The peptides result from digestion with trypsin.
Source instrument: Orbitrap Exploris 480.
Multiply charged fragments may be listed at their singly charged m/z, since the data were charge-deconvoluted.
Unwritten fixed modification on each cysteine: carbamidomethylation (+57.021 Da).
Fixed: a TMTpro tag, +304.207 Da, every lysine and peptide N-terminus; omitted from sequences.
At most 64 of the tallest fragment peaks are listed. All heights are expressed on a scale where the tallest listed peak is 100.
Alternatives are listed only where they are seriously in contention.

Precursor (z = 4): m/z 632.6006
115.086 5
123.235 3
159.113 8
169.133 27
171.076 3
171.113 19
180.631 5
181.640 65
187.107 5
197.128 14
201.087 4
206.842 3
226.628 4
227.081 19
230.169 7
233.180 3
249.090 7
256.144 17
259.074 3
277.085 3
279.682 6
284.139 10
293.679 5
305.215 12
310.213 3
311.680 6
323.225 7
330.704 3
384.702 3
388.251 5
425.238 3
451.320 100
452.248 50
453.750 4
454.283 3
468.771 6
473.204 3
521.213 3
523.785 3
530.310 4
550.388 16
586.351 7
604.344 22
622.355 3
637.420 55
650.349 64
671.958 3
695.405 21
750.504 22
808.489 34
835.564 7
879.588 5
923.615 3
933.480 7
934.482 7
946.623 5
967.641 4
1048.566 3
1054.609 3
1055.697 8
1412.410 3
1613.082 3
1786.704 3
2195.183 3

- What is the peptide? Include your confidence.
  M[Oxidation]PTPWLAEM[Oxidation]TSPVISVK - 99%

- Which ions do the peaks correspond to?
  159.113: internal SV-CO
169.133: internal PV-CO
187.107: internal SV
197.128: internal PV
201.087: internal AE
249.090: internal M[Oxidation]T
256.144: internal PW-CO
259.074: internal EM[Oxidation]-H2O
277.085: internal EM[Oxidation]
284.139: internal PW
305.215: tag ion
310.213: internal PVI
451.320: y1
452.248: b1
550.388: y2
586.351: b3-CH4SO
622.355: a3
637.420: y3
650.349: b3
750.504: y4
933.480: b5
934.482: b5 13C
946.623: y6

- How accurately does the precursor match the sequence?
  The mass error is +0.4 ppm, as the calculated m/z is 632.6004.

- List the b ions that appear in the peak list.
  b1, b3 and b5.

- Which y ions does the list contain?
  y1, y2, y3, y4 and y6.

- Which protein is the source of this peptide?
  Coxsackievirus and adenovirus receptor homolog (Cxadr, Q9R066), residues 184 to 200.